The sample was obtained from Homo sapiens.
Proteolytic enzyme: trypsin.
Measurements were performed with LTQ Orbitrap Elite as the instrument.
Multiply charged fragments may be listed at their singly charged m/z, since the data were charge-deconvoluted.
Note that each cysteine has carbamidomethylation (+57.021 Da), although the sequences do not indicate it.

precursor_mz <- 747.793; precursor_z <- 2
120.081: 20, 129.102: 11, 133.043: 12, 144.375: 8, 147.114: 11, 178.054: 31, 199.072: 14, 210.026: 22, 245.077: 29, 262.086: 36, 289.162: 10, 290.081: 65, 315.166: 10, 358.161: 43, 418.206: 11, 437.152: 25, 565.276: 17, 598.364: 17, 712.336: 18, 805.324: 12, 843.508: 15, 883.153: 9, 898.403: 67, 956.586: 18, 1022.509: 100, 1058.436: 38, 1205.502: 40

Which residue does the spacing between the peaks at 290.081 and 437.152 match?
The difference is 147.071, which corresponds to phenylalanine (F), residue mass 147.068.

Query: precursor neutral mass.
1493.571 Da = 2 × (m/z − 1.00728).

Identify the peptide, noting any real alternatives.
CEFCGEFFENR (prob. 99%)

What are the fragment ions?
imm(F) 120.08, a1 133.04, a2 262.09, y2 289.16, b2 290.08, y3 418.21, b3 437.15, y4 565.28, y5 712.34, y7 898.40, y8 1058.44, y9 1205.50

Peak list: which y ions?
y2, y3, y4, y5, y7, y8 and y9.